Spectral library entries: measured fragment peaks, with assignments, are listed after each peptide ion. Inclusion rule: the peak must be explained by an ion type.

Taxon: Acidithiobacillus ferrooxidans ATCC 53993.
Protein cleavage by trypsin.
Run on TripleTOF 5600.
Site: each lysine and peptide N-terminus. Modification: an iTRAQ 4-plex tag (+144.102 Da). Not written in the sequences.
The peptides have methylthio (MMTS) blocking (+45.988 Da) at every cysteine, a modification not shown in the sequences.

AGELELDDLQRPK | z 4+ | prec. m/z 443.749
[102.054,107] (E immonium),
[145.110,140] (tag ion),
[188.152,89] (a1),
[216.147,126] (b1),
[273.170,147] (b2),
[291.213,265] (y1),
[344.147,123] (internal LDD),
[374.218,476] (a3),
[388.268,531] (y2),
[398.248,59] (internal LQR),
[402.211,999] (b3),
[515.293,410] (b4),
[527.348,175] (y3-NH3),
[644.334,200] (b5),
[655.406,46] (y4-NH3),
[672.419,73] (y4),
[785.510,205] (y5),
[900.536,163] (y6),
[1015.562,302] (y7),
[1128.649,144] (y8)
Assignment confidence: 99%

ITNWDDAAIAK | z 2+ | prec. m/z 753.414
[230.201,128] (a1),
[258.198,161] (b1),
[291.218,354] (y1),
[302.115,60] (internal WD),
[359.236,120] (b2),
[362.253,426] (y2),
[445.289,71] (a3),
[473.280,237] (b3),
[475.343,208] (y3),
[546.374,209] (y4),
[617.410,237] (y5),
[659.362,103] (b4),
[732.442,249] (y6),
[744.402,91] (precursor-H2O^2+),
[744.896,119] (precursor-NH3^2+),
[774.381,162] (b5),
[847.481,164] (y7),
[872.397,87] (b6-NH3),
[1014.471,69] (b8-NH3),
[1031.507,166] (b8),
[1033.536,171] (y8),
[1147.577,208] (y9),
[1505.822,999] (precursor)
Assignment confidence: 99%

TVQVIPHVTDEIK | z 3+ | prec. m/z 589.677
[110.073,169] (H immonium),
[145.111,132] (tag ion),
[207.125,96] (internal PH-CO),
[218.162,85] (a1),
[235.119,223] (internal PH),
[246.155,127] (b1),
[291.216,430] (y1),
[327.204,81] (internal VQV),
[345.221,202] (b2),
[404.295,251] (y2),
[445.290,219] (a3),
[473.284,999] (b3),
[515.332,177] (y3-H2O),
[533.345,202] (y3),
[572.347,829] (b4),
[648.372,156] (y4),
[685.439,402] (b5),
[749.419,480] (y5),
[848.481,242] (y6),
[985.554,104] (y7),
[1082.600,114] (y8)
Assignment confidence: 99%

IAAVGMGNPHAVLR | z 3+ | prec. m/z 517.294
[110.074,530] (H immonium),
[175.120,444] (y1),
[400.268,999] (b3),
[458.307,748] (y4),
[556.359,602] (b5),
[578.330,205] (y5-NH3),
[595.365,504] (y5),
[692.427,624] (y6),
[1051.561,209] (y10)
Assignment confidence: 99%